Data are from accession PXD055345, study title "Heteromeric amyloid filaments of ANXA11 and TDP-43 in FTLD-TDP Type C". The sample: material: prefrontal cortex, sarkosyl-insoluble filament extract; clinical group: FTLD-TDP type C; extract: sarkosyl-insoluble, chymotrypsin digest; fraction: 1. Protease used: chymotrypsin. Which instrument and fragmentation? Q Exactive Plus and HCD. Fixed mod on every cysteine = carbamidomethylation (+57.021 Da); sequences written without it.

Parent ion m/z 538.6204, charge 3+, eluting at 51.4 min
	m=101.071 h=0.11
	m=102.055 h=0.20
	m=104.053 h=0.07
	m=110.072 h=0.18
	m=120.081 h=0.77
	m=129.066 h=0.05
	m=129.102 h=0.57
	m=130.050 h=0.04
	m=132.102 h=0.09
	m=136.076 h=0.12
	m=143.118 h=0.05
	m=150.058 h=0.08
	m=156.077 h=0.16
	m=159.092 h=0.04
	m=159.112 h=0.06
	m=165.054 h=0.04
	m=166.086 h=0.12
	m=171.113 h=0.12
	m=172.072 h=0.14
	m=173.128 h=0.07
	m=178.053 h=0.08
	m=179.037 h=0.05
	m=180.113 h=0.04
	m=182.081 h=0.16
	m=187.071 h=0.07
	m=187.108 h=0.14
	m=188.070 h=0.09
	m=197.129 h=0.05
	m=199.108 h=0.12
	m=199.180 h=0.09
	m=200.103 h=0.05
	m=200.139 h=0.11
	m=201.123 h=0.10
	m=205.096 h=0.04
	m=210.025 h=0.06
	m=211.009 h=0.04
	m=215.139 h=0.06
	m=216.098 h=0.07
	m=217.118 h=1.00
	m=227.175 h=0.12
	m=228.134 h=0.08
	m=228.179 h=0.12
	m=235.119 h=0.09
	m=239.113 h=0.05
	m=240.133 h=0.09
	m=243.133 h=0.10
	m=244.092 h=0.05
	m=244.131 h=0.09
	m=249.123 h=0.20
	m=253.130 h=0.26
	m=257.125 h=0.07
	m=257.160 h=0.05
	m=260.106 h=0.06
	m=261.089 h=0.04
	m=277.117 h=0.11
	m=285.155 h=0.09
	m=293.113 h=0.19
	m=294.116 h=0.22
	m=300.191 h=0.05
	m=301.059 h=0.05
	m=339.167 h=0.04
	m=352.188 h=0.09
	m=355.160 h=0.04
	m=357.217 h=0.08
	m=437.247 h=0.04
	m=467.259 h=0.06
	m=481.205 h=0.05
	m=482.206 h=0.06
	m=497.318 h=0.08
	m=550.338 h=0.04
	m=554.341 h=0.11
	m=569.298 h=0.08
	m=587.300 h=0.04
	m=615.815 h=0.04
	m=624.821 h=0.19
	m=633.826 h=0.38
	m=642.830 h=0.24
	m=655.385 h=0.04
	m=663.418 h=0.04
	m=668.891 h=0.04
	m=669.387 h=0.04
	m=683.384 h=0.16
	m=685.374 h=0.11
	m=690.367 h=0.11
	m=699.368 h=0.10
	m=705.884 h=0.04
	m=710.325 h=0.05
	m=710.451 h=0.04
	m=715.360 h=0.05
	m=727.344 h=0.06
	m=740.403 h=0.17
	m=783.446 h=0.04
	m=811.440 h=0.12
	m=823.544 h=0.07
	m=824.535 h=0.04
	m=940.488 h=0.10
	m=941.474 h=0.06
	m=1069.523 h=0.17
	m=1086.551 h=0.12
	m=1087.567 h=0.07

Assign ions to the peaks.
y1-H2O (102.055) | y2-H2O (199.108) | y2 (217.118) | int. GLG (228.134) | int. GEG (244.092) | b5 (497.318) | b6 (554.341) | y12^2+ (615.815) | b13-H2O^2+ (633.826) | b13^2+ (642.830) | a7 (655.385) | b7 (683.384) | b14-H2O^2+ (690.367) | b14^2+ (699.368) | b8 (740.403) | a9 (783.446) | b9 (811.440) | b10 (940.488) | b11 (1069.523)

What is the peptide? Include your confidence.
GRLGLGEGAEEKSIPT 99%